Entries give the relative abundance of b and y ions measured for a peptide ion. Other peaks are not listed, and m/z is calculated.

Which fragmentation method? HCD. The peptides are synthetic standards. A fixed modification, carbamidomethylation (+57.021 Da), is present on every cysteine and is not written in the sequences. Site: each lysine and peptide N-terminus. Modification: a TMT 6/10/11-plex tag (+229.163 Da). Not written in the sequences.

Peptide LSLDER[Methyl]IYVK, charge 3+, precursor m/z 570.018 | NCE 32
343.254 → 3 <b1>
376.276 → 4 <y1>
461.308 → 5 <y5 2+>
475.344 → 4 <y2>
479.282 → 2 <b6 2+>
525.829 → 100 <y6 2+>
543.370 → 1 <b3>
638.407 → 5 <y3>
658.397 → 43 <b4>
683.401 → 3 <y9 2+>
751.492 → 3 <y4>
787.440 → 2 <b5>

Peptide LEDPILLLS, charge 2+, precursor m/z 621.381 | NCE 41
219.134 → 11 <y2>
343.254 → 12 <b1>
445.302 → 2 <y4>
472.297 → 15 <b2>
587.324 → 100 <b3>
684.377 → 44 <b4>
770.466 → 35 <y7>
797.461 → 62 <b5>
910.545 → 18 <b6>
1023.629 → 1 <b7>

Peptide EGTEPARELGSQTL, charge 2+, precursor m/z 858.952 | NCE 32
359.213 → 67 <b1>
646.325 → 100 <b4>
742.881 → 33 <b12 2+>
743.377 → 67 <b5>
793.405 → 33 <b13 2+>
1071.579 → 33 <y10>

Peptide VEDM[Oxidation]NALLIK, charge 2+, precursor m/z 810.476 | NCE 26
329.239 → 37 <b1>
376.276 → 78 <y1>
458.281 → 25 <b2>
489.360 → 35 <y2>
573.308 → 100 <b3>
602.444 → 30 <y3>
715.528 → 19 <y4>
720.344 → 10 <b4>
786.565 → 14 <y5>
900.608 → 12 <y6>
905.424 → 22 <b6>
1018.508 → 32 <b7>
1047.643 → 46 <y7>
1131.592 → 36 <b8>
1162.670 → 9 <y8>
1244.676 → 42 <b9>
1291.713 → 23 <y9>

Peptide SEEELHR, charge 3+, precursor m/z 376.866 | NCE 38
156.593 → 21 <y2 2+>
175.119 → 100 <y1>
213.135 → 7 <y3 2+>
312.178 → 70 <y2>
317.202 → 36 <b1>
425.262 → 33 <y3>
446.245 → 70 <b2>
554.305 → 18 <y4>
575.287 → 47 <b3>
704.330 → 14 <b4>

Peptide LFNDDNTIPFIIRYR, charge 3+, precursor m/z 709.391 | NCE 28
175.119 → 20 <y1>
343.254 → 20 <b1>
482.790 → 80 <y7 2+>
646.877 → 100 <y10 2+>
704.391 → 80 <y11 2+>
719.393 → 30 <b4>
834.419 → 40 <b5>
892.460 → 10 <y14 2+>
964.573 → 50 <y7>
1049.510 → 20 <b7>
1162.594 → 10 <b8>

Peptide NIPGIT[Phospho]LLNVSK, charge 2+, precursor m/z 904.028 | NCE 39
344.213 → 100 <b1>
376.276 → 16 <y1>
457.297 → 78 <b2>
463.308 → 25 <y2>
554.350 → 2 <b3>
562.376 → 11 <y3>
611.371 → 11 <b4>
675.883 → 1 <y10 2+>
676.419 → 23 <y4>
724.456 → 7 <b5>
789.503 → 14 <y5>
902.587 → 13 <y6>
1350.760 → 2 <y10>

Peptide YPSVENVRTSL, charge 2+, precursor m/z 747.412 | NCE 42
132.102 → 5 <y1>
219.134 → 11 <y2>
320.182 → 2 <y3>
393.234 → 100 <b1>
459.256 → 12 <y8 2+>
476.283 → 10 <y4>
490.286 → 4 <b2>
551.299 → 1 <y10 2+>
575.351 → 9 <y5>
577.318 → 25 <b3>
587.825 → 5 <b8 2+>
638.348 → 1 <b9 2+>
676.387 → 23 <b4>
681.864 → 2 <b10 2+>
689.394 → 20 <y6>
805.429 → 26 <b5>
818.437 → 7 <y7>
917.505 → 5 <y8>
919.472 → 21 <b6>
1004.537 → 11 <y9>
1018.541 → 6 <b7>
1101.590 → 56 <y10>

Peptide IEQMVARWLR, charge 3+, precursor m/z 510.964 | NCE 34
175.119 → 100 <y1>
472.297 → 50 <b2>
530.298 → 50 <y8 2+>
600.355 → 100 <b3>
678.887 → 100 <b9 2+>
731.396 → 50 <b4>

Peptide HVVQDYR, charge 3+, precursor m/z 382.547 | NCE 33
175.119 → 21 <y1>
184.118 → 12 <b1 2+>
233.652 → 4 <b2 2+>
338.182 → 76 <y2>
347.216 → 2 <b4 2+>
367.229 → 100 <b1>
453.209 → 11 <y3>
466.298 → 52 <b2>
565.366 → 7 <b3>
581.268 → 31 <y4>
680.336 → 12 <y5>

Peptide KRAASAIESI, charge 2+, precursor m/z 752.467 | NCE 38
132.102 → 11 <y1>
219.134 → 18 <y2>
348.177 → 2 <y3>
486.821 → 14 <b5 2+>
522.340 → 38 <b6 2+>
578.882 → 33 <b7 2+>
587.428 → 3 <b1>
643.403 → 100 <b8 2+>
686.919 → 33 <b9 2+>
885.603 → 1 <b4>
917.505 → 2 <y9>
972.635 → 2 <b5>
1043.673 → 5 <b6>
1156.757 → 3 <b7>
1285.799 → 3 <b8>

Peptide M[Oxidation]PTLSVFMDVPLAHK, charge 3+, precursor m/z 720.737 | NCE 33
257.171 → 13 <y2 2+>
292.690 → 16 <y3 2+>
349.232 → 6 <y4 2+>
376.276 → 24 <y1>
377.206 → 5 <b1>
397.758 → 82 <y5 2+>
447.292 → 26 <y6 2+>
504.806 → 2 <y7 2+>
513.335 → 40 <y2>
584.372 → 24 <y3>
688.390 → 5 <b4>
697.456 → 12 <y4>
775.422 → 6 <b5>
794.509 → 100 <y5>
874.491 → 19 <b6>
892.503 → 1 <y14 2+>
893.577 → 4 <y6>
1008.604 → 7 <y7>
1021.559 → 6 <b7>
1267.626 → 17 <b9>
1286.713 → 2 <y9>
1366.695 → 9 <b10>

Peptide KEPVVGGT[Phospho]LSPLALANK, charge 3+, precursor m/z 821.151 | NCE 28
294.218 → 2 <b1 2+>
358.739 → 20 <b2 2+>
376.276 → 17 <y1>
456.800 → 19 <b4 2+>
478.311 → 76 <y7 2+>
490.319 → 36 <y2>
506.334 → 27 <b5 2+>
521.827 → 13 <y8 2+>
534.845 → 7 <b6 2+>
561.356 → 56 <y3>
563.355 → 16 <b7 2+>
587.428 → 4 <b1>
653.862 → 5 <b8 2+>
674.440 → 45 <y4>
710.404 → 8 <b9 2+>
716.471 → 8 <b2>
725.897 → 2 <y12 2+>
753.920 → 37 <b10 2+>
802.447 → 9 <b11 2+>
858.561 → 8 <y6>
858.989 → 23 <b12 2+>
894.507 → 27 <b13 2+>
912.592 → 7 <b4>
951.049 → 16 <b14 2+>
955.614 → 100 <y7>
986.568 → 4 <b15 2+>
1011.660 → 8 <b5>
1042.646 → 30 <y8>
1068.682 → 3 <b6>
1125.703 → 3 <b7>
1155.730 → 13 <y9>
1450.787 → 3 <y12>
1506.833 → 3 <b10>

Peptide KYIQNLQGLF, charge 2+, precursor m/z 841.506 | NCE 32
166.086 → 3 <y1>
279.170 → 2 <y2>
464.250 → 3 <y4>
553.342 → 49 <b5 2+>
587.428 → 5 <b1>
609.884 → 46 <b6 2+>
673.913 → 72 <b7 2+>
702.424 → 100 <b8 2+>
758.966 → 31 <b9 2+>
863.576 → 7 <b3>
991.634 → 7 <b4>
1105.677 → 11 <b5>
1218.761 → 8 <b6>
1346.820 → 3 <b7>
1403.841 → 2 <b8>